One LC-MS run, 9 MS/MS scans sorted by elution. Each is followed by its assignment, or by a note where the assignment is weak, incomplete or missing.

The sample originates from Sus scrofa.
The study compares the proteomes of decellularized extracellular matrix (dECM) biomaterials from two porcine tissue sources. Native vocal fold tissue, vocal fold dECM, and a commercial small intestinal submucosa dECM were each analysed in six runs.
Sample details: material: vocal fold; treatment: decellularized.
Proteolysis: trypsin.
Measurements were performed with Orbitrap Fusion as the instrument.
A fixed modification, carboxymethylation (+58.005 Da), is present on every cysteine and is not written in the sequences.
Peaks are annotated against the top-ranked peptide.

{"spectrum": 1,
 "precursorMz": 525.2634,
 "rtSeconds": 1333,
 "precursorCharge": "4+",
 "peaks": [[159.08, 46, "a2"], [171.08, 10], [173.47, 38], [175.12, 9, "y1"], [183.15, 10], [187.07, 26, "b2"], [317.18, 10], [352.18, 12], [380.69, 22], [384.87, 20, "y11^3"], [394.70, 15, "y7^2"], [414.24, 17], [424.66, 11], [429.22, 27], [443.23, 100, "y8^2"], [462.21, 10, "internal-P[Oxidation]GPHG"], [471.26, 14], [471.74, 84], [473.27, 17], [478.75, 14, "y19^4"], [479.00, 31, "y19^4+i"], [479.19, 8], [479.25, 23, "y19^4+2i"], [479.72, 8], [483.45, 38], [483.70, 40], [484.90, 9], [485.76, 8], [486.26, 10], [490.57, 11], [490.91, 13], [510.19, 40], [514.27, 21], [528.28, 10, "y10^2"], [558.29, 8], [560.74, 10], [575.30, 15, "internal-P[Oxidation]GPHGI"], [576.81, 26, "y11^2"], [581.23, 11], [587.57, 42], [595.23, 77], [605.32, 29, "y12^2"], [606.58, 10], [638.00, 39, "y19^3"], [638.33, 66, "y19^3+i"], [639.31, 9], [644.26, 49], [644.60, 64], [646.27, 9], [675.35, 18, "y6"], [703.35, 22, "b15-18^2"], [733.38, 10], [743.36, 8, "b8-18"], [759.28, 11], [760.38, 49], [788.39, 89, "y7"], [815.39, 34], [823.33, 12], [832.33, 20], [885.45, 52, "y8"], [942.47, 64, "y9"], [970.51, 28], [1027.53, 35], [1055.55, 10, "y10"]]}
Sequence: GEP[Oxidation]GPHGIQGPIGPP[Oxidation]GEEGKR (confidence 35%)

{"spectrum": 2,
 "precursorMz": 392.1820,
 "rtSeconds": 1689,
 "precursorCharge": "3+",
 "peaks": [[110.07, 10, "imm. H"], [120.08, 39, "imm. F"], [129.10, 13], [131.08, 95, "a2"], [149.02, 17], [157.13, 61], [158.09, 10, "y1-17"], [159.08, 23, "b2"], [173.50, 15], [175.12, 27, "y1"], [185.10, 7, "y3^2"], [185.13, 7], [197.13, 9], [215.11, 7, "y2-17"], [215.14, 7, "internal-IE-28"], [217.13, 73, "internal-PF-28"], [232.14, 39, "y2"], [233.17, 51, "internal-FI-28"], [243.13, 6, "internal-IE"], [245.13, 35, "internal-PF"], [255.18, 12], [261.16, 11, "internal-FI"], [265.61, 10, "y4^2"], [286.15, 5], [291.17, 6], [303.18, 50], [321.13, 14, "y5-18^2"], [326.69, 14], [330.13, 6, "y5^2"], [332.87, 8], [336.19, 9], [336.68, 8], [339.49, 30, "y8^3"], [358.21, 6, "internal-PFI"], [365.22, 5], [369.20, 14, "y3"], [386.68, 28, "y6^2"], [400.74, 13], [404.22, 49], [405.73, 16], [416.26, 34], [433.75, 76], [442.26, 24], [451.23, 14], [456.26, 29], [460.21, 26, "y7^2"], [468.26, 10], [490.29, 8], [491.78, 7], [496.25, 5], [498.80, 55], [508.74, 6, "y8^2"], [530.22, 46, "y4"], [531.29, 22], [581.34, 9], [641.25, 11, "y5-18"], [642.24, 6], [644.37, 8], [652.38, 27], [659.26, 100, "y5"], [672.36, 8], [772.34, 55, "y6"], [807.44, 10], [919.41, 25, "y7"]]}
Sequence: SAPFIECHGR (confidence 70%) or ASPFIECHGR (confidence 30%)
Another sequence also explains some of the peaks.

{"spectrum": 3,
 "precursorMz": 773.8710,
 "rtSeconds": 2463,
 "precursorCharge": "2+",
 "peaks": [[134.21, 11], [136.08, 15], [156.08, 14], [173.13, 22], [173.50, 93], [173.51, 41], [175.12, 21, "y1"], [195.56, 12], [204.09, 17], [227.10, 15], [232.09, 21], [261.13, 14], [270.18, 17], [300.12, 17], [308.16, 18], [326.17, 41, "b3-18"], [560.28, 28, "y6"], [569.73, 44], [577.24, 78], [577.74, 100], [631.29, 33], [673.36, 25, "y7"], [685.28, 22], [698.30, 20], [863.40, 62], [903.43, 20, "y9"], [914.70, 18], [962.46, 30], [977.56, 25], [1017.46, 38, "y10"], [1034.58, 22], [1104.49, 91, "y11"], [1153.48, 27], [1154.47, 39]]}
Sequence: ELTVSNN[Deamidated]DIGEAGAR (confidence 80%) or ELTVSN[Deamidated]NDIGEAGAR (confidence 10%)
The fragments leave the site open.

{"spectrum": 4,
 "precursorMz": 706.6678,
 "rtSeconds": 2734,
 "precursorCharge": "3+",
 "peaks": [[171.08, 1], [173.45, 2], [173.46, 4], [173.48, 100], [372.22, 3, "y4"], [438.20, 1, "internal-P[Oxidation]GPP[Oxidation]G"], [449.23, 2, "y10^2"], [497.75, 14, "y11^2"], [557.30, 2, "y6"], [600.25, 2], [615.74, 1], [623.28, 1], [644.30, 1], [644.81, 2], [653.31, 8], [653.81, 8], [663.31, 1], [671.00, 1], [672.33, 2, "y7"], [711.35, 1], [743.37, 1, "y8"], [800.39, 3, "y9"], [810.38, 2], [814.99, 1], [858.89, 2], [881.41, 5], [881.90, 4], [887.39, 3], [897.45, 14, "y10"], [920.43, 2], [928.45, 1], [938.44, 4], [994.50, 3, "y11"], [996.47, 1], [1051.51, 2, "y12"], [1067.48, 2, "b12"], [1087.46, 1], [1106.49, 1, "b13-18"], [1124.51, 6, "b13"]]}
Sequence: GEP[Oxidation]GPP[Oxidation]GPAGFAGPPGADGQPGAK (confidence 25%) or GEPGPP[Oxidation]GP[Oxidation]AGFAGPPGADGQPGAK (confidence 10%)
The fragments leave the site open.

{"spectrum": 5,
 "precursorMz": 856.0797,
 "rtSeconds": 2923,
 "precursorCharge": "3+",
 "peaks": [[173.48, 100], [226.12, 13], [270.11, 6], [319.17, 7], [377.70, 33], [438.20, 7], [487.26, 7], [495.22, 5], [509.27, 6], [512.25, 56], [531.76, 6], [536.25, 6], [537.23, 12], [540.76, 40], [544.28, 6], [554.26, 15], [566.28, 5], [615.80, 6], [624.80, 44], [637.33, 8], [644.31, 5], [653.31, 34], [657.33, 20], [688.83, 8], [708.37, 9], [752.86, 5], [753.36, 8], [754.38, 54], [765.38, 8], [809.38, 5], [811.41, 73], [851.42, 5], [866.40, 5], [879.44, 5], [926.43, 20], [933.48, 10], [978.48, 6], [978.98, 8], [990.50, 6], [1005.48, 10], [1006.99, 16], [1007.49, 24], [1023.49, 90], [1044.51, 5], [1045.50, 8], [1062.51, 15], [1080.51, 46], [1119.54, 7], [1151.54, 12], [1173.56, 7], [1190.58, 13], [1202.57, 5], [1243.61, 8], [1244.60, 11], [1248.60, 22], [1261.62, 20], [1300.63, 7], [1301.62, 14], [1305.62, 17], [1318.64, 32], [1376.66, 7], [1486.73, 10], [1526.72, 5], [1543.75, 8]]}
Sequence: unidentified

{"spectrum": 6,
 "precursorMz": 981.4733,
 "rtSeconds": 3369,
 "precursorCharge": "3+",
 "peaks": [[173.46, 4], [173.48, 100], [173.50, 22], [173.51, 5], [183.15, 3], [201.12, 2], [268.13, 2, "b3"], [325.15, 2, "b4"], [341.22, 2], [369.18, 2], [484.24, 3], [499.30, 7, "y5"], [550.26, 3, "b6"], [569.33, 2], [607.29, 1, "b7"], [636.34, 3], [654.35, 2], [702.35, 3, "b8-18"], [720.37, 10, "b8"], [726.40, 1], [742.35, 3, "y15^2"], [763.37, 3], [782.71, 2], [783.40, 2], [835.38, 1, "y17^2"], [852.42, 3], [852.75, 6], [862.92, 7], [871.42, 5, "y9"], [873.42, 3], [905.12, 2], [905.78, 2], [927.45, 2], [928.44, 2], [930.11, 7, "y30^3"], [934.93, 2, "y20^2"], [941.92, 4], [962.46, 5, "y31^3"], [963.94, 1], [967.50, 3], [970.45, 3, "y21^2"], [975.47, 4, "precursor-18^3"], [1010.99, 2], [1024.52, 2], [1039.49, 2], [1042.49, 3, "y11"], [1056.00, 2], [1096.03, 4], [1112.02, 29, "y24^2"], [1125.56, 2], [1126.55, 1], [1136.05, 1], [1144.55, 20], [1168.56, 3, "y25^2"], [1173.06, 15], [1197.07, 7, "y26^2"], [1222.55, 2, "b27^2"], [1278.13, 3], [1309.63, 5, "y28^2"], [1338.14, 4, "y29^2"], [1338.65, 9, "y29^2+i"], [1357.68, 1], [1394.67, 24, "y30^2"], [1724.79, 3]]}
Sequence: GPP[Oxidation]GPQGLP[Oxidation]GLAGAAGEP[Oxidation]GRDGNP[Oxidation]GSDGLPGR (confidence 40%)

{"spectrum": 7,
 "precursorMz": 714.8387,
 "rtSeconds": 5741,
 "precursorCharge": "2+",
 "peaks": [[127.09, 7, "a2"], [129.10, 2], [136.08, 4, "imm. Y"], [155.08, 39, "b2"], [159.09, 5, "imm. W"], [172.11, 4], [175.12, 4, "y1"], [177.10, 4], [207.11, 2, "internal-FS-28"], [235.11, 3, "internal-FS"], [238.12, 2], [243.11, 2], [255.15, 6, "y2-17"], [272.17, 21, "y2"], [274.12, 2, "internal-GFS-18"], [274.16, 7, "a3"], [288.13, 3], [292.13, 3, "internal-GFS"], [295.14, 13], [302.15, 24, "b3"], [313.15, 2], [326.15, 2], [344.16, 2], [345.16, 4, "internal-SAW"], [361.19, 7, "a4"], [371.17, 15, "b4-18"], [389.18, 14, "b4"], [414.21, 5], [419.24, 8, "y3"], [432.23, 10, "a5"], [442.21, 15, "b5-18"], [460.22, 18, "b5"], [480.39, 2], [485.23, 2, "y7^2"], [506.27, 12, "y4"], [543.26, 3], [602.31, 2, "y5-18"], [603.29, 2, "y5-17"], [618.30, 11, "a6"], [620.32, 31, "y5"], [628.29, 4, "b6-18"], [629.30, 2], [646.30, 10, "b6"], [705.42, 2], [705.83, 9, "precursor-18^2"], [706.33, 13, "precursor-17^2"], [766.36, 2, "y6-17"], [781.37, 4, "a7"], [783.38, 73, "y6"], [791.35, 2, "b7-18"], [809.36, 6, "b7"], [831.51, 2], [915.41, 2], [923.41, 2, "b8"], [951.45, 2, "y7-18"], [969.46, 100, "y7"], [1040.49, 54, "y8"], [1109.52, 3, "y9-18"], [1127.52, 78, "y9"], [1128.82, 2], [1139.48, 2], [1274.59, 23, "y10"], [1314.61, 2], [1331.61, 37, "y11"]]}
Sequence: PGFSAWYNSFPR (confidence 99%)

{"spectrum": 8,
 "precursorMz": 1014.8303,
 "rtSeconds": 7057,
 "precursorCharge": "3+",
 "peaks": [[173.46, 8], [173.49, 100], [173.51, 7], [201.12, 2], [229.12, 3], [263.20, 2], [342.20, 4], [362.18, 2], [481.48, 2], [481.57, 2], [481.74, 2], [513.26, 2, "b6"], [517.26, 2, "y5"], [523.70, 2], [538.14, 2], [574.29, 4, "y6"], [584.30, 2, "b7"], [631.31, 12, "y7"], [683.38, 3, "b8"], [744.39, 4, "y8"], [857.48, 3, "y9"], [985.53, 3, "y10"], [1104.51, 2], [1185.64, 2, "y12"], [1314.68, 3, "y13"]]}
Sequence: LAAEGAAVAACDLDGAAAQETVQLLGGPGSEK via the M+1 peak (confidence 90%)

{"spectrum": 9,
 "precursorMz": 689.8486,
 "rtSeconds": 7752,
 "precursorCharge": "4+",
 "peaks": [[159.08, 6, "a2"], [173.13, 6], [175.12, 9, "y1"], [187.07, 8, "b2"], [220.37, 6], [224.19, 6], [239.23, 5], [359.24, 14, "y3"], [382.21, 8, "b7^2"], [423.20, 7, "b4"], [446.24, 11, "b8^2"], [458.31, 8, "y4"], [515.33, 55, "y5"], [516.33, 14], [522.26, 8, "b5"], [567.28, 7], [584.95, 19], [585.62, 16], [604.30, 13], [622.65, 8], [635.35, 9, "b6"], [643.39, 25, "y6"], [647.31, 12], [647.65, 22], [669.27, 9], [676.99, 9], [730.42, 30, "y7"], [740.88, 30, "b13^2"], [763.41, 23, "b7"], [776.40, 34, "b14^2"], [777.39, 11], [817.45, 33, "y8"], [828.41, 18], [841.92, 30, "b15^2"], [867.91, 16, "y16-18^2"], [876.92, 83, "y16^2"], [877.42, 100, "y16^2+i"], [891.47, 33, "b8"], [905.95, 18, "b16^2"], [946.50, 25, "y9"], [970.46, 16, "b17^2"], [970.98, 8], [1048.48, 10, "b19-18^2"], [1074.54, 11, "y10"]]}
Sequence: DAVHVLQQLPLLDAMQESSQGVLAR + a calcium ion in place of two protons (+37.947 Da) (site open) (confidence 90%)